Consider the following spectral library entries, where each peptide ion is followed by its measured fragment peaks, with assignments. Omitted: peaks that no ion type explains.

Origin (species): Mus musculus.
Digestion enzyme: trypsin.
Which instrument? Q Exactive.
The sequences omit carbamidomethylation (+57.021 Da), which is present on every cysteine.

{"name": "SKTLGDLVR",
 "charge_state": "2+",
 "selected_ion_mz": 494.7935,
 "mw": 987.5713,
 "ions": [[72.082,26,"immonium V"],[74.061,3,"immonium T"],[84.081,42,"immonium K-NH3"],[86.097,100,"immonium L/I"],[88.040,32,"immonium D"],[112.088,4,"immonium R-NH3"],[175.119,34,"y1"],[198.123,9,"b2-H2O"],[199.108,5,"b2-NH3"],[216.134,43,"b2"],[286.140,4,"internal-LGD"],[299.170,3,"b3-H2O"],[317.184,4,"b3"],[387.271,18,"y3"],[485.789,4,"prec-H2O++"],[559.320,22,"y5"],[672.411,20,"y6"],[755.440,10,"y7-H2O"],[773.452,51,"y7"]]}
Confidence in the match: very strong, 98%